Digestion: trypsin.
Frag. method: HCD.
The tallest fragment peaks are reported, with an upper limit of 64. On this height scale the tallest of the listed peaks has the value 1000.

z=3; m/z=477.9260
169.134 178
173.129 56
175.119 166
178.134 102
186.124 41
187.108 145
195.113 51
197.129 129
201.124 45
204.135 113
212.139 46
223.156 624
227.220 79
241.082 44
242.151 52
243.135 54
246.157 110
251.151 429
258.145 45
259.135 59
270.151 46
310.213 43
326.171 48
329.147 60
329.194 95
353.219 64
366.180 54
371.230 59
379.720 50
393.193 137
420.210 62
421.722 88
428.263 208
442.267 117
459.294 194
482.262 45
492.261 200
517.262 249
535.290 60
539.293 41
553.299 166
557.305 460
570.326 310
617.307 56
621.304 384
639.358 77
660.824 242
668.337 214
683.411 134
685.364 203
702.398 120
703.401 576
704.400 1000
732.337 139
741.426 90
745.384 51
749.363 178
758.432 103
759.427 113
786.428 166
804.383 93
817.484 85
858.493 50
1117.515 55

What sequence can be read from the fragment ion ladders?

Precursor (3+) at m/z 477.9260: neutral mass 1430.756 Da.

The y series is read from the C-terminus and starts from water plus a proton (19.018):
y1 175.119: +156.101 = R
y2 246.157: +71.038 = A
y3 393.193: +147.036 = M(+15.99)
y4 492.261: +99.068 = V
y5 621.304: +129.043 = E
y6 749.363: +128.059 = Q
Last y ion to whole peptide (MH+): 682.40 = a stretch that the mass alone does not identify

b series, read from the N-terminus, starting from a proton (1.007):
b(n) 371.230: +370.223 = a stretch that the mass alone does not identify
b(n) 442.267: +71.037 = A
b(n) 570.326: +128.059 = Q
b(n) 683.411: +113.085 = L/I

The steps fix (370.223 Da)AQLQEVM[Oxidation]AR, where a mass stands for residues that they leave open. L stands for leucine or isoleucine, which have the same mass.

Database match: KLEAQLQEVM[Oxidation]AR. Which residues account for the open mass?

370.223 Da is KLE, whose residues add up to 370.222.
Whole peptide: calculated 1430.755 Da, measured 1430.756.

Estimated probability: 99%
Matched peaks:
175.119	y_1 +R
246.157	y_2 +A
393.193	y_3 +M[Oxidation]
492.261	y_4 +V
621.304	y_5 +E
749.363	y_6 +Q
371.230	b_3 +KLE
442.267	b_4 +A
570.326	b_5 +Q
683.411	b_6 +L
329.194	y_3-64
428.263	y_4-64
557.305	y_5-64
685.364	y_6-64
732.337	y_6-17
366.180	y_6-18(2+)
353.219	b_3-18
553.299	b_5-17
329.147	internal-EAQ
Probably mixed in: LSNRPAFMPSEGK [z=3] - b_2 201.124, y_2 204.135, y_4 420.210, y_5 517.262, b_6 639.358, b_7 786.428